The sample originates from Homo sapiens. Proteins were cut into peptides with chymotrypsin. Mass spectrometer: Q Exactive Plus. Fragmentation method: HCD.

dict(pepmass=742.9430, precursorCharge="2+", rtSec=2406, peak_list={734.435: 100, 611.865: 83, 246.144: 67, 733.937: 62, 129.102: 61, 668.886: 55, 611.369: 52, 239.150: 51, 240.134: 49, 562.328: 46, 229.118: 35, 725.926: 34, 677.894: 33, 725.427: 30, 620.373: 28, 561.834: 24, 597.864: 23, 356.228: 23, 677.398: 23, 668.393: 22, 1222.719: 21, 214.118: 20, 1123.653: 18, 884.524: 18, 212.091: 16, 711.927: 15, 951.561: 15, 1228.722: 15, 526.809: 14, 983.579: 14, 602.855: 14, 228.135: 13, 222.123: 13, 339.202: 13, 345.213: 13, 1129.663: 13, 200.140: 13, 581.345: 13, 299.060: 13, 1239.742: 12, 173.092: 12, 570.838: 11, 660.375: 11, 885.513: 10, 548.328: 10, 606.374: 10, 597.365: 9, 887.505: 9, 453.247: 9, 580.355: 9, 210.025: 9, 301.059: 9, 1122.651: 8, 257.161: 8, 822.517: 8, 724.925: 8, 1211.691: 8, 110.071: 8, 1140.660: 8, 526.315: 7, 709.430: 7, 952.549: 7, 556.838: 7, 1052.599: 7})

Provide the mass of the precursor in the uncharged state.
With 1.00728 as the proton mass, (m/z − 1.00728) × 2 = 1483.871 Da.

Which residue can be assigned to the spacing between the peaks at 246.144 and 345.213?
The spacing comes out at 99.069. That corresponds to valine (V), residue mass 99.068.

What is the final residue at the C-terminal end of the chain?
Leucine or isoleucine [L/I].

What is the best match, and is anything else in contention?
1. QKVNKKLETAVNL	0.99

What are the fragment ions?
173.092 -> int TA, 214.118 -> int VN, 228.135 -> y2-H2O, 229.118 -> y2-NH3, 239.150 -> b2-H2O, 240.134 -> b2-NH3, 246.144 -> y2, 257.161 -> b2, 339.202 -> b3-NH3, 345.213 -> y3, 356.228 -> b3, 453.247 -> b4-NH3, 526.315 -> b9-H2O²⁺, 526.809 -> b9-NH3²⁺, 561.834 -> b10-H2O²⁺, 562.328 -> b10-NH3²⁺, 570.838 -> b10²⁺, 580.355 -> b5-H2O, 581.345 -> b5-NH3, 611.369 -> b11-H2O²⁺, 611.865 -> b11-NH3²⁺, 620.373 -> b11²⁺, 668.393 -> b12-H2O²⁺, 668.886 -> b12-NH3²⁺, 677.398 -> b12²⁺, 677.894 -> b12²⁺+i, 709.430 -> b6-NH3, 733.937 -> prec-H2O²⁺, 734.435 -> prec-NH3²⁺, 822.517 -> b7-NH3, 951.561 -> b8-NH3, 1052.599 -> b9-NH3, 1122.651 -> b10-H2O, 1123.653 -> b10-NH3, 1129.663 -> y10, 1140.660 -> b10, 1211.691 -> y11-NH3, 1222.719 -> b11-NH3, 1228.722 -> y11, 1239.742 -> b11